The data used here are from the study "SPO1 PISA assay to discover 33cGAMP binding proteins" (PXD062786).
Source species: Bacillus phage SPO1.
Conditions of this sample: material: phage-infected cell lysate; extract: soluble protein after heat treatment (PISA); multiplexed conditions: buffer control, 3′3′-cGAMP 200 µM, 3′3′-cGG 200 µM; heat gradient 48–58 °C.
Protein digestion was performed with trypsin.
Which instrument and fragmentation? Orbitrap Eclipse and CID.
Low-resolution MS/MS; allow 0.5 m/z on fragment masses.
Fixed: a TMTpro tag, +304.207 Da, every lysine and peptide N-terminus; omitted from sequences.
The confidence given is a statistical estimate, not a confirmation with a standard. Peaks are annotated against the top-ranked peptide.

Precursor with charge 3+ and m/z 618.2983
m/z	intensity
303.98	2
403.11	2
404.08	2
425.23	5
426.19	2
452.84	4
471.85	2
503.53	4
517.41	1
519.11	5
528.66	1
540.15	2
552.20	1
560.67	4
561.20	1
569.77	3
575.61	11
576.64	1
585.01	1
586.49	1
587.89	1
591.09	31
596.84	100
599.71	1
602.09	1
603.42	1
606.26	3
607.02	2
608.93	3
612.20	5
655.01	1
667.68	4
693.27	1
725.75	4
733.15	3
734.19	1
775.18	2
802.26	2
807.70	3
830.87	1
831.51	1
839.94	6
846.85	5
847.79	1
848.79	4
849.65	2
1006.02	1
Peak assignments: 802.26 = y6 | 503.53 = y8++ | 560.67 = y9++ | 667.68 = y11++ | 519.11 = b2 | 452.84 = b6++ | 775.18 = b11++ | 839.94 = b12++ | 591.09 = b8-H2O++ | 612.20 = precursor-H2O+++
Putative peptide: VDTLNGM(ox)M(ox)DHVER - 99%
Modified residues: oxidation on M7 and oxidation on M8
Calculated mass: 1851.8780 Da
Precursor error: -2.6 ppm
Matched intensity: 27%
Cleavages seen: 7 of 12
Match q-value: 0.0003
From protein: Gp34.11 (34.11, B6V2T3)
Observed mass: 1851.873 Da
Stretches of unproven order: V1-D2, T3-L4, M8-V11